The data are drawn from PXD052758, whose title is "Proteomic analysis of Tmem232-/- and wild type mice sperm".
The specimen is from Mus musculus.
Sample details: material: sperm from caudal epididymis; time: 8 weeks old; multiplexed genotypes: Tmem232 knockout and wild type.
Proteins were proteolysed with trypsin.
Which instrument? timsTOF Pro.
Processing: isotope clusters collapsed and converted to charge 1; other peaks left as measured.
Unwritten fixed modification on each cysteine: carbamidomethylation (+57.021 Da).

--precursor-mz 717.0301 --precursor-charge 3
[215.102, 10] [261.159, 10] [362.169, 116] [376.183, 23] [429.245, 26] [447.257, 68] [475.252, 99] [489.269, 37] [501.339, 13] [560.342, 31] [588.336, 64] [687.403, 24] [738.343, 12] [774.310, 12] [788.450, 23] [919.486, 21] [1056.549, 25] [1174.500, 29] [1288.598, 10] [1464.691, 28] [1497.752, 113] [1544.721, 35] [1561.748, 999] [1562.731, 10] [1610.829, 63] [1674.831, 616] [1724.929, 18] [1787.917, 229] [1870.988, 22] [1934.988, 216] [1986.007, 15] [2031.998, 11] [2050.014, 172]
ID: VDFILPM(ox)NFHMTGELLQK
Assignment confidence: 0.80
Competing matches: VDFILP(ox)MNFHMTGELLQK (0.15)
From protein: Serine protease inhibitor Kazal-type 8 (Spink8, Q09TK9)
Protein positions: 22-39
Observed mass: 2148.068 Da
Ions assigned (first sequence): b2 (215.102), FI internal (261.159), b3 (362.169), DFI internal (376.183), a4 (447.257), b4 (475.252), DFIL internal (489.269), y4 (501.339), a5 (560.342), b5 (588.336), y6 (687.403), PM(ox)NFHM internal (774.310), y7 (788.450), y8 (919.486), y9 (1056.549), y12 (1464.691), y13-CH4SO (1497.752), y13-NH3 (1544.721), y13 (1561.748), y14-CH4SO (1610.829), y14 (1674.831), y15 (1787.917), y16-CH4SO (1870.988), y16 (1934.988), y17-CH4SO (1986.007), y17-H2O (2031.998), y17 (2050.014)